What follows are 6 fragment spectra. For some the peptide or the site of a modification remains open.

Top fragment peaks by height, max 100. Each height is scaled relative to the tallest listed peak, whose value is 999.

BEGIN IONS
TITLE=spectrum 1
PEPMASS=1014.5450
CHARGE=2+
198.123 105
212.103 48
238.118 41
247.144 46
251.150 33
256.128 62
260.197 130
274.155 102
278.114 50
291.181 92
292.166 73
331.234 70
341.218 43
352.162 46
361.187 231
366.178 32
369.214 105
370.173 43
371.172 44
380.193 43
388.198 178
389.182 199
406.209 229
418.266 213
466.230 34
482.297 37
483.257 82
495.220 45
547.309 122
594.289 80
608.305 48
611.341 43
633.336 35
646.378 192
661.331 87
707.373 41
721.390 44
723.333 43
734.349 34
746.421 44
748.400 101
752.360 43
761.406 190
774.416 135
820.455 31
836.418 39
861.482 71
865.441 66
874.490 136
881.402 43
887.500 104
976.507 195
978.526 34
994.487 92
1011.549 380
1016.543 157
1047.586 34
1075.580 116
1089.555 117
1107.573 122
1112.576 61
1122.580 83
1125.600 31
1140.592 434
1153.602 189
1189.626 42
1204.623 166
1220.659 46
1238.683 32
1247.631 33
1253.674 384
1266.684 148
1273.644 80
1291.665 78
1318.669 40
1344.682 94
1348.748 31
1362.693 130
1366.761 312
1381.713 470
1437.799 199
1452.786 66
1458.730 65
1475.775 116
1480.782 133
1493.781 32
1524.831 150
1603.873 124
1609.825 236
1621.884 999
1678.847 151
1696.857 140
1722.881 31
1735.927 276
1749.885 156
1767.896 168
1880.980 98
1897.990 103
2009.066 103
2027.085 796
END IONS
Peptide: KYNPSALIEHLDVESALK at M+1
Match confidence: 99%
Annotation: 212.103 is internal NP | 238.118 is internal PSA-18 | 251.150 is internal HL | 256.128 is internal PSA | 260.197 is y2 | 274.155 is b2-18 | 278.114 is internal YN | 292.166 is b2 | 331.234 is y3 | 366.178 is internal HLD | 369.214 is internal PSAL | 370.173 is internal NPSA | 380.193 is internal IEH | 388.198 is b3-18 | 389.182 is b3-17 | 406.209 is b3 | 418.266 is y4 | 482.297 is internal PSALI | 495.220 is internal EHLD | 547.309 is y5 | 611.341 is internal PSALIE | 633.336 is a6 | 646.378 is y6 | 661.331 is b6 | 746.421 is a7 | 761.406 is y7 | 774.416 is b7 | 874.490 is y8 | 887.500 is b8 | 1011.549 is y9 | 1016.543 is b9 | 1122.580 is y10-18 | 1125.600 is a10 | 1140.592 is y10 | 1153.602 is b10 | 1238.683 is a11 | 1253.674 is y11 | 1266.684 is b11 | 1348.748 is y12-18 | 1366.761 is y12 | 1381.713 is b12 | 1437.799 is y13 | 1452.786 is a13 | 1480.782 is b13 | 1524.831 is y14 | 1603.873 is y15-18 | 1609.825 is b14 | 1621.884 is y15 | 1678.847 is b15-18 | 1696.857 is b15 | 1735.927 is y16 | 1749.885 is b16-18 | 1767.896 is b16 | 1880.980 is b17 | 2027.085 is precursor

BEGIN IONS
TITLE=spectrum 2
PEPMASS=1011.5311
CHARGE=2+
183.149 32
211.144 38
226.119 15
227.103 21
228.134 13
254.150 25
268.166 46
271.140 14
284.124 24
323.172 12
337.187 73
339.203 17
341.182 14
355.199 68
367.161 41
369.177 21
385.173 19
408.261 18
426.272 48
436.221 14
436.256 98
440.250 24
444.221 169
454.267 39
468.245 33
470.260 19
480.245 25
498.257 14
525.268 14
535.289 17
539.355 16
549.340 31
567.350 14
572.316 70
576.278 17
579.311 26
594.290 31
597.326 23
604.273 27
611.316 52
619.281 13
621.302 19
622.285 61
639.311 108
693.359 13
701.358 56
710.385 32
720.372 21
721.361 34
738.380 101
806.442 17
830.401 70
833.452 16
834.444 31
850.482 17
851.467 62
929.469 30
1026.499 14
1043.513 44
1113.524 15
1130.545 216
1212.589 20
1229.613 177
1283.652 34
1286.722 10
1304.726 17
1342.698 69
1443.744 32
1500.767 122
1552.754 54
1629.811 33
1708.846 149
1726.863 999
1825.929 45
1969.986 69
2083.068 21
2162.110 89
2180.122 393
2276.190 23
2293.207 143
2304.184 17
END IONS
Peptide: unknown

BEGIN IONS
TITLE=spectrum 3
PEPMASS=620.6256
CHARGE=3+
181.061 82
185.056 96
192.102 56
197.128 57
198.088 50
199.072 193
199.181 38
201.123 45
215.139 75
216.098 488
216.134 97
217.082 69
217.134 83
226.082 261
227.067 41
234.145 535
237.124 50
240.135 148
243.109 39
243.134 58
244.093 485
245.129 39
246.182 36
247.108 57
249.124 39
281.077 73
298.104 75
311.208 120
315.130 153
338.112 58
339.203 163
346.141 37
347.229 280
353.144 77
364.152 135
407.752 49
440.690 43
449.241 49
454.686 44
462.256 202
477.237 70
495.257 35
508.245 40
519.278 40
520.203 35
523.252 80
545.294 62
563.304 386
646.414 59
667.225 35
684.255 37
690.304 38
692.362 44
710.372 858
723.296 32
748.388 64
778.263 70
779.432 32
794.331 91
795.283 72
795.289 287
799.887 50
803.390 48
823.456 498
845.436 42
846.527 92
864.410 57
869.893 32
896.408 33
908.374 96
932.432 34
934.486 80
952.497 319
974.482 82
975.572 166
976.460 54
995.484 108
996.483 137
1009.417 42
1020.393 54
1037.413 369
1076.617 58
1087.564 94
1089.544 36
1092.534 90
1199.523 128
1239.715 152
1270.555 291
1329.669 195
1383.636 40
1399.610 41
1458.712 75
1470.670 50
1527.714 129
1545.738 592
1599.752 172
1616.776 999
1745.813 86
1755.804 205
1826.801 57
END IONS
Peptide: NEASENQLEIFTDISK, carrying a sodium ion in place of a proton (+21.982 Da) at an undetermined site
Match confidence: 90%
Annotation: 199.072 is internal TD-18 | 201.123 is internal IS | 215.139 is internal LE-28 | 216.098 is a2 | 216.134 is y2-18 | 217.082 is internal TD | 226.082 is b2-18 | 227.067 is b2-17 | 234.145 is y2 | 243.109 is internal NQ | 243.134 is internal LE | 244.093 is b2 | 249.124 is internal FT | 298.104 is b3-17 | 315.130 is b3 | 346.141 is internal FTD-18 | 347.229 is y3 | 364.152 is internal FTD | 462.256 is y4 | 477.237 is internal IFTD | 545.294 is y5-18 | 563.304 is y5 | 667.225 is b6 | 692.362 is y6-18 | 710.372 is y6 | 778.263 is b7-17 | 795.289 is b7 | 799.887 is y14-18(2+) | 823.456 is y7 | 864.410 is y15-18(2+) | 908.374 is b8 | 934.486 is y8-18 | 952.497 is y8 | 1009.417 is a9 | 1020.393 is b9-17 | 1037.413 is b9 | 1458.712 is y12 | 1545.738 is y13 | 1599.752 is y14-17 | 1616.776 is y14 | 1745.813 is y15

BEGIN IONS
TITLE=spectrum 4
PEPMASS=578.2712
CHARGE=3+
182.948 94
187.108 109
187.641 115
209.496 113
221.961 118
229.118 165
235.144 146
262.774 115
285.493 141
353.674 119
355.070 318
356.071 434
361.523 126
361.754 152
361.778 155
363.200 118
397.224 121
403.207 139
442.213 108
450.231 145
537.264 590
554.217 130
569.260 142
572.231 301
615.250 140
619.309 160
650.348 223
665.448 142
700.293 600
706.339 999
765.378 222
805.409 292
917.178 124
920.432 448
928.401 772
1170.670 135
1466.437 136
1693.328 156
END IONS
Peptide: [Formyl]-GGDDKAQLDVSNDKDK
Match confidence: 35%
Not ruled out: anything else 65%
Annotation: 187.108 is y3-17(2+) | 229.118 is internal LD | 353.674 is y6(2+) | 403.207 is y7(2+) | 554.217 is b6-18 | 572.231 is b6 | 619.309 is y5 | 700.293 is b7 | 706.339 is y6 | 805.409 is y7 | 920.432 is y8 | 928.401 is b9

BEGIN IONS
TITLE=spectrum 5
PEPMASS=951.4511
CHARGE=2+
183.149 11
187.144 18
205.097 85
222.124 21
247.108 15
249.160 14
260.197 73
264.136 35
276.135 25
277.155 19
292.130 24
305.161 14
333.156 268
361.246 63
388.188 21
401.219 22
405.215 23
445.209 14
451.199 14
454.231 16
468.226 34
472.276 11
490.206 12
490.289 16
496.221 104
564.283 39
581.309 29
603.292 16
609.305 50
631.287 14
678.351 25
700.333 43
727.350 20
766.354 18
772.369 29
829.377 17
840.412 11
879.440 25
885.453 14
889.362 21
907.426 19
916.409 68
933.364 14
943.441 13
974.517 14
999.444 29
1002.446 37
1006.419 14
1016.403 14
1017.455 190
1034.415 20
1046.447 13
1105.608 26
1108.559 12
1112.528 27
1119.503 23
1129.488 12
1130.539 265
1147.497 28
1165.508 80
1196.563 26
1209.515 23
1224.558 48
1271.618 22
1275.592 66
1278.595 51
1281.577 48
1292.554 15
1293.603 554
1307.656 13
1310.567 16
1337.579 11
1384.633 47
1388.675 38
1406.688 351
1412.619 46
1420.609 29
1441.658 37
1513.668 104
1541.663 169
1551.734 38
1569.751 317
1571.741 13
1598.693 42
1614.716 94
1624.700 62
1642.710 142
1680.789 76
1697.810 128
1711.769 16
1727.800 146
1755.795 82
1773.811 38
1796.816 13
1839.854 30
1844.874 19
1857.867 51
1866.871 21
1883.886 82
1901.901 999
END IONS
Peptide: GFQYLYLTSEGMETLK + a sodium ion in place of a proton (+21.982 Da) (site open)
Match confidence: 90%
Annotation: 205.097 is b2 | 249.160 is internal YL-28 | 260.197 is y2 | 264.136 is internal QY-28 | 276.135 is internal FQ | 277.155 is internal YL | 292.130 is internal QY | 305.161 is a3 | 333.156 is b3 | 361.246 is y3 | 405.215 is internal QYL | 468.226 is a4 | 472.276 is y4-18 | 490.289 is y4 | 496.221 is b4 | 581.309 is a5 | 609.305 is b5 | 678.351 is y6 | 772.369 is b6 | 829.377 is y7 | 885.453 is b7 | 916.409 is y8 | 999.444 is y9-18 | 1017.455 is y9 | 1112.528 is y10-18 | 1130.539 is y10 | 1196.563 is a10 | 1224.558 is b10 | 1275.592 is y11-18 | 1281.577 is b11 | 1293.603 is y11 | 1384.633 is a12 | 1388.675 is y12-18 | 1406.688 is y12 | 1412.619 is b12 | 1513.668 is a13 | 1541.663 is b13 | 1551.734 is y13-18 | 1569.751 is y13 | 1614.716 is a14 | 1624.700 is b14-18 | 1642.710 is b14 | 1680.789 is y14-17 | 1697.810 is y14 | 1727.800 is a15 | 1755.795 is b15 | 1844.874 is y15 | 1901.901 is precursor

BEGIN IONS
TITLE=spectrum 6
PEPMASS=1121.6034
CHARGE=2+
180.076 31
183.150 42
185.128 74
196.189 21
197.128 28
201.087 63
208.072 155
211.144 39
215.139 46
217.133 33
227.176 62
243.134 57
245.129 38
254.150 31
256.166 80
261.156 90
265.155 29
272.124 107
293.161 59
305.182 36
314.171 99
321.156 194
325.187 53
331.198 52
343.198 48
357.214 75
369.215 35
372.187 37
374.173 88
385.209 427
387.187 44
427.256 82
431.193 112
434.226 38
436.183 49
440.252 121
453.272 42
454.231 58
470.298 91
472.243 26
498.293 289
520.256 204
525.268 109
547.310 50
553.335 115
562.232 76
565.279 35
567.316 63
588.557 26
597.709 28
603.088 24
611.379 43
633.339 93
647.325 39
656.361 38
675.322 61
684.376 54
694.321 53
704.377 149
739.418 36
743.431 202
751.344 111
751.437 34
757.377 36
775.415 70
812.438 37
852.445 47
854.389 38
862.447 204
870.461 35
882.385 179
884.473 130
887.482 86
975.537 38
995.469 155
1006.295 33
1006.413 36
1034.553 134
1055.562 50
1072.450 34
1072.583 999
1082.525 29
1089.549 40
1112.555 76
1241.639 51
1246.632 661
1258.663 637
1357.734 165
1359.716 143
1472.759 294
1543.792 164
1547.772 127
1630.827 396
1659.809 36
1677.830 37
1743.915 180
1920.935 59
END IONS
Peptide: IAAEILSADVWPISAAIMQNK at M+1
Match confidence: 99%
Annotation: 183.150 is internal PI-28 | 185.128 is b2 | 201.087 is internal AE | 211.144 is internal PI | 215.139 is internal EI-28 | 227.176 is internal IL | 243.134 is internal EI | 256.166 is b3 | 261.156 is y2 | 272.124 is internal AAE | 314.171 is internal AEI | 343.198 is internal ISAA | 357.214 is a4 | 369.215 is internal PISA | 372.187 is y3-17 | 385.209 is b4 | 387.187 is internal LSAD | 427.256 is internal AEIL | 440.252 is internal PISAA | 470.298 is a5 | 498.293 is b5 | 520.256 is y4 | 553.335 is internal PISAAI | 611.379 is b6 | 633.339 is y5 | 704.377 is y6 | 751.437 is b8-18 | 775.415 is y7 | 862.447 is y8 | 884.473 is b9 | 975.537 is y9 | 1055.562 is y10-17 | 1072.583 is y10 | 1241.639 is y11-17 | 1258.663 is y11 | 1357.734 is y12 | 1472.759 is y13 | 1543.792 is y14 | 1630.827 is y15 | 1743.915 is y16

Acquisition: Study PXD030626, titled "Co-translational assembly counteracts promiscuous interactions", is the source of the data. Species: Saccharomyces cerevisiae. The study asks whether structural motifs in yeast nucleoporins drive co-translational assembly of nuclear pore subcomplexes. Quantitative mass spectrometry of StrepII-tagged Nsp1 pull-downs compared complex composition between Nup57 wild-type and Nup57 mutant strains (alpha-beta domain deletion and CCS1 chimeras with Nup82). Digestion enzyme: trypsin. MS used: Orbitrap Fusion Lumos. Multiply charged fragments may be listed at their singly charged m/z, since the data were charge-deconvoluted.